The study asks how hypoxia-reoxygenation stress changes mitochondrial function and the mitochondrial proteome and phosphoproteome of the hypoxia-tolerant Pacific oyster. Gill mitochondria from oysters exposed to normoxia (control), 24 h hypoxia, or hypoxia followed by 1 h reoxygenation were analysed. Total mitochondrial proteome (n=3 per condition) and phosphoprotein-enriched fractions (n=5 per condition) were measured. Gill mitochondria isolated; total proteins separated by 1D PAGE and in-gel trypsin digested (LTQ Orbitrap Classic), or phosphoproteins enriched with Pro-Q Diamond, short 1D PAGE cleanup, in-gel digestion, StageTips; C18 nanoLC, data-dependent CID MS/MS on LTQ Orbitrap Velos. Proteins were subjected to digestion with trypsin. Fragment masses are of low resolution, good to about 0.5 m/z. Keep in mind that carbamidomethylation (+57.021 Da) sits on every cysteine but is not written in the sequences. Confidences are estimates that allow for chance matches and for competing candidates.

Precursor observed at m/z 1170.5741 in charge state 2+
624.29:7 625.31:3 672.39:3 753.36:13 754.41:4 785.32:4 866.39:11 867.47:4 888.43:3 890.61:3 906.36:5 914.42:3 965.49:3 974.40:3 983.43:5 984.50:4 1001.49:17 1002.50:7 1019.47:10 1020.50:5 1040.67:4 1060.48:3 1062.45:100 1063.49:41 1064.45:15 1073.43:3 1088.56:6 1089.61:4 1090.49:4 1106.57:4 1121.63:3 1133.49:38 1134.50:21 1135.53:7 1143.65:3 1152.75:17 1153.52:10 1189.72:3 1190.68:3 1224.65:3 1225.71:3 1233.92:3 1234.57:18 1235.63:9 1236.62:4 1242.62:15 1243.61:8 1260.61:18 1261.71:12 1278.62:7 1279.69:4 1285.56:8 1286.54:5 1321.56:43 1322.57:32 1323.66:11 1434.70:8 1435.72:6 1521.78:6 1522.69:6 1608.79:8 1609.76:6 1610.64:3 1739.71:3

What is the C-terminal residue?
Arginine, symbol R.

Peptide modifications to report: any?
No, none.

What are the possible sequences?
- FLTQLESSISTAPVIEDCSSR 99%

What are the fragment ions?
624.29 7 y5
625.31 3 y5 isotope
672.39 3 ?
753.36 13 y6
754.41 4 y6 isotope
785.32 4 ?
866.39 11 y7
867.47 4 y7 isotope
888.43 3 b8-18
890.61 3 ?
906.36 5 b8
914.42 3 ?
965.49 3 y8
974.40 3 ?
983.43 5 ?
984.50 4 ?
1001.49 17 b9-18
1002.50 7 ?
1019.47 10 b9
1020.50 5 b9 isotope
1040.67 4 y19^2+
1060.48 3 ?
1062.45 100 y9
1063.49 41 y9 isotope
1064.45 15 ?
1073.43 3 ?
1088.56 6 b10-18
1089.61 4 ?
1090.49 4 ?
1106.57 4 b10
1121.63 3 ?
1133.49 38 y10
1134.50 21 y10 isotope
1135.53 7 ?
1143.65 3 ?
1152.75 17 ?
1153.52 10 ?
1189.72 3 b11-18
1190.68 3 ?
1224.65 3 ?
1225.71 3 ?
1233.92 3 ?
1234.57 18 y11
1235.63 9 y11 isotope
1236.62 4 ?
1242.62 15 ?
1243.61 8 ?
1260.61 18 b12-18
1261.71 12 b12-18 isotope
1278.62 7 b12
1279.69 4 b12 isotope
1285.56 8 ?
1286.54 5 ?
1321.56 43 y12
1322.57 32 y12 isotope
1323.66 11 ?
1434.70 8 y13
1435.72 6 y13 isotope
1521.78 6 y14
1522.69 6 y14 isotope
1608.79 8 y15
1609.76 6 y15 isotope
1610.64 3 ?
1739.71 3 ?

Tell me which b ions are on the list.
b8, b9, b10 and b12.

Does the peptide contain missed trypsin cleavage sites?
Zero.

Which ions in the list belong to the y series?
y5, y6, y7, y8, y9, y10, y11, y12, y13, y14, y15 and y19.